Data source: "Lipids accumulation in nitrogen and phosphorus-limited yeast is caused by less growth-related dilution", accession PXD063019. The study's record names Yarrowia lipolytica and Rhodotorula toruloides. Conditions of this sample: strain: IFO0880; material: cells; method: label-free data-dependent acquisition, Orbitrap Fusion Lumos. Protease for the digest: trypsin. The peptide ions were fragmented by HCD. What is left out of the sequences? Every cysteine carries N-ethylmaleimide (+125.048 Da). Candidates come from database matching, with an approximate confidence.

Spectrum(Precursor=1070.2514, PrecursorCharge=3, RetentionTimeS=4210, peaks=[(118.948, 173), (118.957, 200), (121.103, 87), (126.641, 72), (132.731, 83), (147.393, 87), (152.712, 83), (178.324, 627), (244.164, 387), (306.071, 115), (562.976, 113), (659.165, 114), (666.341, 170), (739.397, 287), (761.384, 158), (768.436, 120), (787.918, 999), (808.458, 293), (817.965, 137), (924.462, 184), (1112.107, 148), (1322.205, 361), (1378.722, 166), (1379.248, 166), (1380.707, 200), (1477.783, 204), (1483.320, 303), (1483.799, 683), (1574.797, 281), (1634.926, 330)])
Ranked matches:
#1 PLELLGSYNPRPVVVPPPSVSPNGQVRDPK | uncertain, 60%
#2 anything else | uncertain, 40%
Measured neutral mass: 3207.732 Da
Peak identities:
244.164 → y2
739.397 → y14 2+
768.436 → b14 2+
787.918 → y15 2+
817.965 → b15 2+
1322.205 → y25 2+
1378.722 → y26 2+
1380.707 → y13
1477.783 → y14
1483.320 → b28 2+
1574.797 → y15
1634.926 → b15